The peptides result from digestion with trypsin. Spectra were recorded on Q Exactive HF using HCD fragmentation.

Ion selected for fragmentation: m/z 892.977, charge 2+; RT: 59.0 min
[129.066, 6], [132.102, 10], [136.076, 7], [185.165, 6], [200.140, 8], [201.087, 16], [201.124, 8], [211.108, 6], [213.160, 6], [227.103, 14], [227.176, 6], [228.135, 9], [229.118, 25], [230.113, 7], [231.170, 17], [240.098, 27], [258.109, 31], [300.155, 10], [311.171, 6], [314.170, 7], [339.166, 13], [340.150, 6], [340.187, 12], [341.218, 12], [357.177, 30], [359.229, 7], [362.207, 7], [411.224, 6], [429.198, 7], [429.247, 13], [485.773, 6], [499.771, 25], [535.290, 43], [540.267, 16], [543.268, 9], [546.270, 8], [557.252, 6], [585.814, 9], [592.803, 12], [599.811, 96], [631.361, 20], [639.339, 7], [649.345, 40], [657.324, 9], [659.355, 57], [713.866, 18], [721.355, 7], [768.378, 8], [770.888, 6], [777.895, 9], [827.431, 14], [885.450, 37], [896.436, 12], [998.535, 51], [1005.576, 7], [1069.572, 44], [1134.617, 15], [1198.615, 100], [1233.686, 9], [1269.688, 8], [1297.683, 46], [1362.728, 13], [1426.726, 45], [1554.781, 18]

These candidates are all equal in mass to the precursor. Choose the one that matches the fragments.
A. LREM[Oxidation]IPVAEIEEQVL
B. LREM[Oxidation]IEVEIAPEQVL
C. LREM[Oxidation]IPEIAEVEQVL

Final answer: C, LREM[Oxidation]IPEIAEVEQVL.

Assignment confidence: 99%
Identified fragments: {"y1": 132.102, "int. QV-CO": 200.140, "int. AE": 201.087, "int. EV-CO": 201.124, "int. EV-H2O": 211.108, "y2-H2O": 213.160, "int. PE": 227.103, "int. QV": 228.135, "int. EV": 229.118, "int. EQ-CO": 230.113, "y2": 231.170, "int. EQ-H2O": 240.098, "int. EQ": 258.109, "int. AEV": 300.155, "int. EIA": 314.170, "int. VEQ-H2O": 339.166, "int. IPE": 340.187, "y3-H2O": 341.218, "int. VEQ": 357.177, "y3": 359.229, "int. PEIA": 411.224, "int. AEVE": 429.198, "b8++": 499.771, "b9++": 535.290, "int. PEIAE": 540.267, "b4": 546.270, "b10++": 599.811, "a5": 631.361, "int. PEIAEV": 639.339, "b11++": 649.345, "b5": 659.355, "b12++": 713.866, "b13++": 777.895, "b14++": 827.431, "b7": 885.450, "b8": 998.535, "b9-CH4SO": 1005.576, "b9": 1069.572, "b10-CH4SO": 1134.617, "b10": 1198.615, "b11-CH4SO": 1233.686, "a11": 1269.688, "b11": 1297.683, "b12-CH4SO": 1362.728, "b12": 1426.726, "b13": 1554.781}